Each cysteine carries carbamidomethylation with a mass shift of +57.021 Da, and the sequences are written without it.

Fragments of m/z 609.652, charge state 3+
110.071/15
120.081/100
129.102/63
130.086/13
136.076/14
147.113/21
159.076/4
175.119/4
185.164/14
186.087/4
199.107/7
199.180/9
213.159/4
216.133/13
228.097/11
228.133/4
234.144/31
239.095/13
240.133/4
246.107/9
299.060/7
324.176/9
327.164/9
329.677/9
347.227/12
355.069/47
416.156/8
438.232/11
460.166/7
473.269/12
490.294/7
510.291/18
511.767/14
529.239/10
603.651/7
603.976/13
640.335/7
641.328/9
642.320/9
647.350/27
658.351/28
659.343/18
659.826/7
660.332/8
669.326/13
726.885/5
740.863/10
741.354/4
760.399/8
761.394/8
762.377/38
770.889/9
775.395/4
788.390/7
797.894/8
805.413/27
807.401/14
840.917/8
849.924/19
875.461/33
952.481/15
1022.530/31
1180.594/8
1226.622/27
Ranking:
1. KSASVQGFFLN[Deamidated]HYLSK, secure
Theoretical neutral mass: 1825.9363 Da
Matched intensity: 78%
Bonds covered: 14 of 15
Taxon: Homo sapiens
Neutral mass: 1825.934 Da
Residues the ladder does not order: S4-V5
Annotated peaks: 147.113 = y1; 234.144 = y2; 347.227 = y3; 510.291 = y4; 647.350 = y5; 324.176 = y5^2; 762.377 = y6; 875.461 = y7; 438.232 = y7^2; 1022.530 = y8; 511.767 = y8^2; 1226.622 = y10; 770.889 = y13^2; 849.924 = y15^2; 216.133 = b2; 473.269 = b5; 658.351 = b7; 329.677 = b7^2; 805.413 = b8; 952.481 = b9; 1180.594 = b11; 740.863 = b13^2; 840.917 = b15^2; 129.102 = y1-H2O; 130.086 = y1-NH3; 669.326 = y11-NH3^2; 797.894 = y14-NH3^2; 199.107 = b2-NH3; 228.133 = b5-H2O^2; 640.335 = b7-H2O; 641.328 = b7-NH3; 788.390 = b8-NH3; 603.651 = precursor-H2O^3; 603.976 = precursor-NH3^3; 159.076 = internal-SA; 186.087 = internal-QG; 228.097 = internal-SAS-H2O; 246.107 = internal-SAS; 416.156 = internal-N[Deamidated]HY; 529.239 = internal-LN[Deamidated]HY; 110.071 = Imm-H; 120.081 = Imm-F; 136.076 = Imm-Y

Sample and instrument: Sample origin: Homo sapiens. Proteolysis: trypsin. Peptides were fragmented with HCD.